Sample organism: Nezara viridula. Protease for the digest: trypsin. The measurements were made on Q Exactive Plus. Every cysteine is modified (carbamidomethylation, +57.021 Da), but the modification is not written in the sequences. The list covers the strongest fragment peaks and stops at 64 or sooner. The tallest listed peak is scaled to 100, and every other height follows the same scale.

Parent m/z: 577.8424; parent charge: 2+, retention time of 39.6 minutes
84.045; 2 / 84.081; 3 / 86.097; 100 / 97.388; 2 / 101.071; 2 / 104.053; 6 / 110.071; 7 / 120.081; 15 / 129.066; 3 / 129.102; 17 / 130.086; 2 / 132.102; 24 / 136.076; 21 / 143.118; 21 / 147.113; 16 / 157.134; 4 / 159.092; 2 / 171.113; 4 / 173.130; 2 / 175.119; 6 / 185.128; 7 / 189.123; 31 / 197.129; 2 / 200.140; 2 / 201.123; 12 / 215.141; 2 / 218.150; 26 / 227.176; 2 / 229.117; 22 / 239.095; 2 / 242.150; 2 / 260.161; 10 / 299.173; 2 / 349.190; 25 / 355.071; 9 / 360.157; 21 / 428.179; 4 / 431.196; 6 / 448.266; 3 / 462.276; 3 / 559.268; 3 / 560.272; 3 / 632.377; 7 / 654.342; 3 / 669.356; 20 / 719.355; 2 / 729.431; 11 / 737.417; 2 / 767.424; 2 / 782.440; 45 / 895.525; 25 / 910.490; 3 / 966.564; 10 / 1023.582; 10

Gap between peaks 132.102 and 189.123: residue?
The gap comes to 57.021. The residue that fits is glycine (G), residue mass 57.021.

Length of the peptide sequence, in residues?
Peptide length = 11 residues.

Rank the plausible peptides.
* KPNSEIILAGI (0.99)

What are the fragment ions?
y1 +I: 132.102
y2 +G: 189.123
y3 +A: 260.161
b6: 669.356
b7 +I: 782.440
b8 +L: 895.525
b8^2: 448.266
b9 +A: 966.564
b10 +G: 1023.582
y2-18: 171.113
y3-18: 242.150
AG-28 internal: 101.071
AG internal: 129.066
LA-28 internal: 157.134
LA internal: 185.128
II internal: 227.176
PNSE internal: 428.179
PNSEII internal: 654.342
immonium E-18: 84.045
immonium K-17: 84.081
immonium L/I: 86.097

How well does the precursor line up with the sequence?
The m/z calculates to 577.8426, so the error is -0.4 ppm.

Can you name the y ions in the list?
y1, y2 and y3.

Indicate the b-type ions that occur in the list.
b6, b7, b8, b9 and b10.

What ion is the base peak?
The peak at m/z 86.097 is immonium L/I: the immonium ion of leucine or isoleucine.